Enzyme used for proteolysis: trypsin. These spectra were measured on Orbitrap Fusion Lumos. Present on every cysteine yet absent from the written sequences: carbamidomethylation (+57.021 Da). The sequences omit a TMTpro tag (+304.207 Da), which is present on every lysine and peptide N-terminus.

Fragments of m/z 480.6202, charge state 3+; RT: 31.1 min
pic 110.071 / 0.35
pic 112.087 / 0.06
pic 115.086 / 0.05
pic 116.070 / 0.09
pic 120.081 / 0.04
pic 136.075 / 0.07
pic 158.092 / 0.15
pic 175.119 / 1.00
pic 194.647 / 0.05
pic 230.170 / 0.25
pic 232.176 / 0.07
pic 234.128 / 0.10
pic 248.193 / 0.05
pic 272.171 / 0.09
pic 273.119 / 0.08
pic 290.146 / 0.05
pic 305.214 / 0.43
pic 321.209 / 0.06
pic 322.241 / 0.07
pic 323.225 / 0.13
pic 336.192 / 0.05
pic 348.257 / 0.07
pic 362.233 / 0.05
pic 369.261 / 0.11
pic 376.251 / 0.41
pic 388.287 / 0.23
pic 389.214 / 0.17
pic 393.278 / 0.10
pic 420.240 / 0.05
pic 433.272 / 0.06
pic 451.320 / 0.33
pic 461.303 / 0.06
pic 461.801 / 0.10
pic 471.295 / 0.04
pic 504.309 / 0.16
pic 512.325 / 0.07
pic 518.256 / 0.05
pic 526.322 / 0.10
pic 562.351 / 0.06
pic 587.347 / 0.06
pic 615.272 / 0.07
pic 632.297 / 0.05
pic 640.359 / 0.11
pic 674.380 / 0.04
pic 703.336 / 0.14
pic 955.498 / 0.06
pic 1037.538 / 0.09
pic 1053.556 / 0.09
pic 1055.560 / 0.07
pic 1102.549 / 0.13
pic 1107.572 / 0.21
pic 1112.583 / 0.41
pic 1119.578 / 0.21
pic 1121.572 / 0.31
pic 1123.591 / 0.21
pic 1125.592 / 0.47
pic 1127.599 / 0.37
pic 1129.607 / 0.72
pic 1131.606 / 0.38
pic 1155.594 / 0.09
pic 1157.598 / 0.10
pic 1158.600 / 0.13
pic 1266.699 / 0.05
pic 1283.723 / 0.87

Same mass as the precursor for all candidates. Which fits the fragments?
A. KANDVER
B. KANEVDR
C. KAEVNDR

The answer is B, KANEVDR. For the b and y ions, the match counts are 6 for A, 9 for B and 5 for C.

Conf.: 99%
Peaks accounted for:
y1+: 175.12
cleaved tag: 305.21
y3+: 389.21
y1-NH3+: 158.09
y6+: 703.34
b1++: 369.26
b4++: 526.32
b3++: 461.80
y2-NH3+: 273.12
y5-NH3+: 615.27
immonium R-NH3: 112.09
y2+: 290.15
y5+: 632.30
y4+: 518.26